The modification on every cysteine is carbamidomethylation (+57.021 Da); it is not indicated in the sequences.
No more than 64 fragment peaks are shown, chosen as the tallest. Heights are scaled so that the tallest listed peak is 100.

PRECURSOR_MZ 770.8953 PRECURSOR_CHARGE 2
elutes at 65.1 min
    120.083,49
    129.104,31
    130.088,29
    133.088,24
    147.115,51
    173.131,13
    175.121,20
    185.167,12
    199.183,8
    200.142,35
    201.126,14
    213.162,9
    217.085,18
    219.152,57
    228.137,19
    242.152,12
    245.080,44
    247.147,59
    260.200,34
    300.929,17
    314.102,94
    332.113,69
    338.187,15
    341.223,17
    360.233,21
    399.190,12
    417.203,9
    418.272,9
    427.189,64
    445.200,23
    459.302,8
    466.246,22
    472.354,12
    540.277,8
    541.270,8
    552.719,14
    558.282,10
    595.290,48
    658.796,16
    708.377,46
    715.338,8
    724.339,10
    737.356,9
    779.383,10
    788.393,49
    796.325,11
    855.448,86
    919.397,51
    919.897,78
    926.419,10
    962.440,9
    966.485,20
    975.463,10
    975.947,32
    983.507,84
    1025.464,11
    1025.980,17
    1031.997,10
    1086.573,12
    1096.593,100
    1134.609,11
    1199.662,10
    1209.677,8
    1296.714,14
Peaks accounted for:
175.121	y1 +R
338.187	y2 +Y
466.246	y3 +Q
595.290	y4 +E
708.377	y5 +I
855.448	y6 +F
983.507	y7 +Q
1096.593	y8 +L
1209.677	y9 +I
1296.714	y10 +S
245.080	b2 +DE
332.113	b3 +S
445.200	b4 +I
558.282	b5 +L
966.485	y7-NH3
314.102	b3-H2O
427.189	b4-H2O
540.277	b5-H2O
217.085	a2
417.203	a4
173.131	internal SI-CO
201.126	internal SI
242.152	internal LQ
120.083	Imm-F
Proposed peptide: DESILQFIEQYR
ID confidence: 99%
Mods: none | Elemental formula: C69H105N17O23 | Precursor mass error: +12.4 ppm | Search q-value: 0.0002 | Protein: Glutamate--tRNA ligase (gltX, A0AAW9K4M5) | Protein positions: 259-270 | Protein's organism: Carnobacterium maltaromaticum | Measured neutral mass: 1539.776 Da

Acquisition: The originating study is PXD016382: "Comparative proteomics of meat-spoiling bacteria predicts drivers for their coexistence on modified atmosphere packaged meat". Conditions of this sample: material: bacterial cells; medium: meat simulation medium; time: exponential growth phase. Enzymatic digestion was performed using trypsin. The peptide ions were fragmented by HCD; the mass spectrometer was Q Exactive HF-X.